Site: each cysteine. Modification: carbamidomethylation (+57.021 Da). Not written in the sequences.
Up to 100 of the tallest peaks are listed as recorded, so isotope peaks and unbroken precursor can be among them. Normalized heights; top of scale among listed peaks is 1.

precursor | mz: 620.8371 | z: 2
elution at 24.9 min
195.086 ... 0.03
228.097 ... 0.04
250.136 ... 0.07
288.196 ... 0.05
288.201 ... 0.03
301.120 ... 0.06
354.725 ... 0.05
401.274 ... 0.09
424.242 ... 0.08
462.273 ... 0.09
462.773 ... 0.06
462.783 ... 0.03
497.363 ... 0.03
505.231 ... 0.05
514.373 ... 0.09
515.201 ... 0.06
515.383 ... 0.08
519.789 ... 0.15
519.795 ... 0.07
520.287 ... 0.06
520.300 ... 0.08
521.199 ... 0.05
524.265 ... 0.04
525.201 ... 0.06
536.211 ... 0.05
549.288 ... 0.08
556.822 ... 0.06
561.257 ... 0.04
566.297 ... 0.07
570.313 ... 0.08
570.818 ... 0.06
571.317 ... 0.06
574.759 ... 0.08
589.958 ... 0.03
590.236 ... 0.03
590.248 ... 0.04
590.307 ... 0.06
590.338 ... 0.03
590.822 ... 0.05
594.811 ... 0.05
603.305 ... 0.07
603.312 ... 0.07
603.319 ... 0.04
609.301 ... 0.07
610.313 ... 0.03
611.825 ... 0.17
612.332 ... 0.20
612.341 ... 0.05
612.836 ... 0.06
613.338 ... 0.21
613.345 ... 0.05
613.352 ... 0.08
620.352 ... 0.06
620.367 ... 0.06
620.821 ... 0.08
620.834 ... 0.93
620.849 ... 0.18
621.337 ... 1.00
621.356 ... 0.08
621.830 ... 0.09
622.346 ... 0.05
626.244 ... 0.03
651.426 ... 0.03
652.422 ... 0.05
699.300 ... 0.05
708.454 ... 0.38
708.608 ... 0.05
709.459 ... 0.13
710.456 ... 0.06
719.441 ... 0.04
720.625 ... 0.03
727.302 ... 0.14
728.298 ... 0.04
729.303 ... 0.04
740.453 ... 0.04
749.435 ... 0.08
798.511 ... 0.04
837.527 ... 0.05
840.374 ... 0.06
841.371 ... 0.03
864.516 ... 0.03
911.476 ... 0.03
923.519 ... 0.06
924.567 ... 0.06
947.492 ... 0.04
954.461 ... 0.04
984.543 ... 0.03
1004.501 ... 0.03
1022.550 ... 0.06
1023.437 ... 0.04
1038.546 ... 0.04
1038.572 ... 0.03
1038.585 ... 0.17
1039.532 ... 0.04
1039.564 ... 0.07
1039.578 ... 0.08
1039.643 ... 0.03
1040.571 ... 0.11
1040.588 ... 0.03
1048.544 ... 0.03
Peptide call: TTDSQGHILIR
Confidence: confident, 99%
Competing matches: n/a
Formula: C52H89N17O18 | Theoretical neutral mass: 1239.6571 Da | Error: +2.0 ppm | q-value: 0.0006 | Source protein: Carboxypeptidase regulatory-like domain-containing protein (NEF87_003374, A0ABY6HX02) | Protein positions: 512-522 | Residues whose order the peaks leave open: S4-Q5, I10-R11
Marked peaks:
y2	288.201
y4	514.373
y5	651.426
y6	708.454
y6++	354.725
y8++	462.273
y9	1038.572
y9++	519.789
y10++	570.313
b6	590.236
b7	727.302
b8	840.374
b5-H2O	515.201
b10-H2O	1048.544
parent-H2O++	611.825
parent-NH3++	612.332
parent++	620.834
y8++ 13C	462.773
y9++ 13C	520.287
y10++ 13C	570.818
y10++ 13C2	571.317
parent-NH3++ 13C	612.836
parent++ 13C	621.337
y6 13C	709.459
y6 13C2	710.456
b8 13C	841.371

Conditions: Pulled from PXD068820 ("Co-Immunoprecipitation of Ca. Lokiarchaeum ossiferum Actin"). The sample under study is from Candidatus Lokiarchaeum ossiferum. Recorded for this sample: material: formaldehyde-crosslinked cell lysate; treatment: IgG beads (control); extract: immunoprecipitation, on-bead digest. Enzyme: trypsin. Which instrument? timsTOF HT.